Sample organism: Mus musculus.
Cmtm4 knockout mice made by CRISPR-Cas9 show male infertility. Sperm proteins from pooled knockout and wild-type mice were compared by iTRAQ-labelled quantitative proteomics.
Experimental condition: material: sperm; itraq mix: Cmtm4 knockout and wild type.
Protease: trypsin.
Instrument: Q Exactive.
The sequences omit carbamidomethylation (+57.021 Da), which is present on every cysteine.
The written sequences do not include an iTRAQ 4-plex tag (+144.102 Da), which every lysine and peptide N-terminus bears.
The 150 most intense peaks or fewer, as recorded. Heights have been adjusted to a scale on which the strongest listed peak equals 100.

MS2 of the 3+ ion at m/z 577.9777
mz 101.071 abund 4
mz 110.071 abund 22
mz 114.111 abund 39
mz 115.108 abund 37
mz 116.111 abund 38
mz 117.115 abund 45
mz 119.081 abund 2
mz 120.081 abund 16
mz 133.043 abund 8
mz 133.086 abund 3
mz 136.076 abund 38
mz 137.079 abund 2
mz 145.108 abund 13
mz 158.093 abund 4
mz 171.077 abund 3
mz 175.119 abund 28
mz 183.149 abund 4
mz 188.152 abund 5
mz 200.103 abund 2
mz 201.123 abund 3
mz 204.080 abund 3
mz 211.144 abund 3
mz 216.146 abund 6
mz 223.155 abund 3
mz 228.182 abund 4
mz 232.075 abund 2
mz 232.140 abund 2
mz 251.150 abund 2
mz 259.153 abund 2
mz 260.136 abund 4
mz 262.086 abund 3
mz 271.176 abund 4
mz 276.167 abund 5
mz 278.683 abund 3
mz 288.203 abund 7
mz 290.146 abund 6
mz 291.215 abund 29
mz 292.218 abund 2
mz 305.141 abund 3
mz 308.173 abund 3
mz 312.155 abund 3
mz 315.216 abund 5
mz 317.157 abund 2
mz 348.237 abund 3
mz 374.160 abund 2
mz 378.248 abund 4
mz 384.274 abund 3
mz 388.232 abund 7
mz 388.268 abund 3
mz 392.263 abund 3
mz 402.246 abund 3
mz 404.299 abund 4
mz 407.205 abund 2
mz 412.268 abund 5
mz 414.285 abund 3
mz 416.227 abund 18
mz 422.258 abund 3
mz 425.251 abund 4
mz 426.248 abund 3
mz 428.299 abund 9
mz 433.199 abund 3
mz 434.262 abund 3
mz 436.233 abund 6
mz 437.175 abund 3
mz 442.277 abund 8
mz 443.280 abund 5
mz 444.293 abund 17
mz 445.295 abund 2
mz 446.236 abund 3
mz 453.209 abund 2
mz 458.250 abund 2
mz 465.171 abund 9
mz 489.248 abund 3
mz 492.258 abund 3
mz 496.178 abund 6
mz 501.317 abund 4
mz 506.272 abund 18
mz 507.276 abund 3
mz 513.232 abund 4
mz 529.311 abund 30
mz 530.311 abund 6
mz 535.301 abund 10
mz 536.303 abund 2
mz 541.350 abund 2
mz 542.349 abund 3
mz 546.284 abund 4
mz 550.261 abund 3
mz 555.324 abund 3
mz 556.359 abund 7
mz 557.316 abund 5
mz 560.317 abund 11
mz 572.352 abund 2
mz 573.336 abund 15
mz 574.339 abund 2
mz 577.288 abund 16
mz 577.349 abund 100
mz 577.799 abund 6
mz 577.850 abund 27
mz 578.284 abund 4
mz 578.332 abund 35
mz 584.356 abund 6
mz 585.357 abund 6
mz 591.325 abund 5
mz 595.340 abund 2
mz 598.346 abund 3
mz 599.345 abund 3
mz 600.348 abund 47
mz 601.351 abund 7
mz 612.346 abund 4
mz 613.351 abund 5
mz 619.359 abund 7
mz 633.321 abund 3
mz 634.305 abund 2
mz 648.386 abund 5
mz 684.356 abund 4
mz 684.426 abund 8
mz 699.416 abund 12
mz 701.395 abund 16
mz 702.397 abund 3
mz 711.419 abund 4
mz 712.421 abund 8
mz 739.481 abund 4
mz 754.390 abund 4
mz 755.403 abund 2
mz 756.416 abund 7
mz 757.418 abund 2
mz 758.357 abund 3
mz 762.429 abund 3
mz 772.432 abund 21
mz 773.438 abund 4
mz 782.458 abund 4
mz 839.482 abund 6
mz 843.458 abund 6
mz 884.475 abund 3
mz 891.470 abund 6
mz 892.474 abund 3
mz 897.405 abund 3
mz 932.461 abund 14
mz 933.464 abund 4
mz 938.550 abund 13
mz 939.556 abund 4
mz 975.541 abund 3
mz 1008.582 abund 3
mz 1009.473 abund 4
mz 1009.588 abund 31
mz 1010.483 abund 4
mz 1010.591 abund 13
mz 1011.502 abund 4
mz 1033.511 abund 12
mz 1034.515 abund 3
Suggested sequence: DGVLAVTCAQEGVIR (firm)
Modifications: only the fixed ones
Elemental formula: C70[13C]3H126N21[15N]O24S
Mass error: +0.3 ppm
Bond coverage: 13 of 14
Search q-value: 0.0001
From protein: Acyl-coenzyme A thioesterase 8 (Acot8, P58137)
Residues: 296-310
Species: Mus musculus
Fragment annotation:
- 600.348: b5
- 117.115: reporter ion
- 114.111: reporter ion
- 116.111: reporter ion
- 115.108: reporter ion
- 529.311: b4
- 175.119: y1
- 772.432: y7
- 416.227: b3
- 444.293: y4
- 701.395: y6
- 573.336: y5
- 932.461: y8
- 145.108: tag ion
- 699.416: b6
- 1033.511: y9
- 133.043: immonium C(cam)
- 388.232: a3
- 288.203: y2
- 601.351: b5 M+1
- 530.311: b4 M+1
- 101.071: immonium Q
- 260.136: b1
- 158.093: y1-NH3
- 782.458: b7-H2O
- 271.176: y2-NH3
- 933.464: y8 M+1
- 773.438: y7 M+1
- 501.317: a4
- 702.397: y6 M+1
- 555.324: y5-H2O
- 1034.515: y9 M+1
- 232.140: a1
- 755.403: y7-NH3
- 317.157: b2
- 572.352: a5
- 574.339: y5 M+1
- 445.295: y4 M+1